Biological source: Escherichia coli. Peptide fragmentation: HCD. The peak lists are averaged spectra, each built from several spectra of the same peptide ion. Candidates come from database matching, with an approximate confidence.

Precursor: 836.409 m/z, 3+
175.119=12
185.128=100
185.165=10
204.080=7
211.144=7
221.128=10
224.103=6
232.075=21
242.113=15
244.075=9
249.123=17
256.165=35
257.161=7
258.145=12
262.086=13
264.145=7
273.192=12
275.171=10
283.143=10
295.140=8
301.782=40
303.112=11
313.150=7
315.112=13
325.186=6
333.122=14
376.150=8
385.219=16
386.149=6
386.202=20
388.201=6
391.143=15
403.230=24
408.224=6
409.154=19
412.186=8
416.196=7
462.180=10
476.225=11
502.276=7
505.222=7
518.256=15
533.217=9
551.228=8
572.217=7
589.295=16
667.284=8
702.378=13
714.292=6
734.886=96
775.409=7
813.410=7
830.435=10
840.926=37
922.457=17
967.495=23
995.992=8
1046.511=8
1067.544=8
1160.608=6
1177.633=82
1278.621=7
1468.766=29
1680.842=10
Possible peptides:
  IAAC[+57.0215]TFYPDPGHPIHQLADQQK [99%]
Calculated mass: 2506.2063 Da
Protein's organism: Escherichia coli
Peak annotations: 185.128 b2; 734.886 y13^2+; 1177.633 y10; 840.926 y15^2+; 256.165 b3; 1468.766 y13; 403.230 y3; 967.495 y8; 232.075 AC[+57.0215] internal; 386.202 y3-NH3; 409.154 C[+57.0215]TF internal; 922.457 y16^2+; 249.123 TF internal; 589.295 y5; 385.219 y3-H2O; 391.143 C[+57.0215]TF-H2O internal; 518.256 y4; 333.122 AC[+57.0215]T internal; 315.112 AC[+57.0215]T-H2O internal; 702.378 y6; 262.086 C[+57.0215]T internal; 258.145 y2-NH3; 303.112 AAC[+57.0215] internal; 1680.842 y15; 221.128 TF-CO internal; 275.171 y2; 830.435 y7; 244.075 C[+57.0215]T-H2O internal; 412.186 TFY internal; 995.992 y17^2+; 1046.511 y18^2+; 376.150 YPD internal; 416.196 b4; 211.144 PI internal; 572.217 C[+57.0215]TFY internal; 502.276 PGHPI internal; 257.161 y2-H2O; 813.410 y7-NH3; 204.080 AC[+57.0215]-CO internal; 388.201 a4; 1160.608 y10-NH3